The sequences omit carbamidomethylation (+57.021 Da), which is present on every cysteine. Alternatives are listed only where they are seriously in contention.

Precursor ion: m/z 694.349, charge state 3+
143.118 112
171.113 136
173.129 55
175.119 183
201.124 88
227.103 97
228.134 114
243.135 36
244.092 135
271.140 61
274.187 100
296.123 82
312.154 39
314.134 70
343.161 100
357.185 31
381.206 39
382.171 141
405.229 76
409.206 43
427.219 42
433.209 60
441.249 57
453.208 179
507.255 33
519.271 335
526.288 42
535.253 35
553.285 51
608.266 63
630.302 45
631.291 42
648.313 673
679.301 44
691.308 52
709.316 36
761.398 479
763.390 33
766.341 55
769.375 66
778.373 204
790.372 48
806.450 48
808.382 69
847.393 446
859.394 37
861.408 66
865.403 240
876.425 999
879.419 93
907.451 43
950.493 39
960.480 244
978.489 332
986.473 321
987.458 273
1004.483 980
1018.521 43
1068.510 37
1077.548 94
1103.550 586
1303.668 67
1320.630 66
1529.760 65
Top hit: VAVD(-18.01)GQPESIVQDIENMVR
Conf.: 85%
Runners-up: none of these (15%)
Modifications: dehydration on D4
Monoisotopic mass: 2080.0259 Da
Backbone bonds with an ion: 13 of 18
Neutral mass: 2080.025 Da
Peaks accounted for: {"143.12": "a2", "171.11": "b2", "173.13": "int(SI-CO)", "175.12": "y1", "201.12": "int(SI)", "227.10": "int(PE)", "228.13": "int(VQ)", "243.14": "int(IE)", "244.09": "int(QD)", "274.19": "y2", "296.12": "int(PES-H2O)", "314.13": "int(PES)", "343.16": "int(VQD)", "381.21": "y6++", "382.17": "int(VD(-18.01)GQ)", "405.23": "y3", "427.22": "int(PESI)", "519.27": "y4", "526.29": "int(PESIV)", "535.25": "b6-NH3", "630.30": "y5-H2O", "631.29": "y5-NH3", "648.31": "y5", "761.40": "y6", "778.37": "b8", "847.39": "b9-H2O", "859.39": "y7-NH3", "865.40": "b9", "876.43": "y7", "950.49": "a10", "960.48": "b10-H2O", "978.49": "b10", "986.47": "y8-H2O", "987.46": "y8-NH3", "1004.48": "y8", "1077.55": "b11", "1103.55": "y9", "1303.67": "y11", "1529.76": "y13"}

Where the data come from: The sample was sourced from Arabidopsis thaliana. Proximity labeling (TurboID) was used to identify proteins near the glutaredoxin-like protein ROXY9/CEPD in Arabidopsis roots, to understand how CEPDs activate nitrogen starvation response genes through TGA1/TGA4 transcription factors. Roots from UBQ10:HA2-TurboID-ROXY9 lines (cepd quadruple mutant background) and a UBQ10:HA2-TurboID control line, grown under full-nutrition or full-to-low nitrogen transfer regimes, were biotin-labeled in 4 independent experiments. Experimental condition: strain: Col-0; material: root; treatment: biotin 150 µM, 1 h; extract: streptavidin pull-down of biotinylated proteins. The sample was digested using trypsin. The instrument in this experiment was Q Exactive HF. Multiply charged fragments may be listed at their singly charged m/z, since the data were charge-deconvoluted.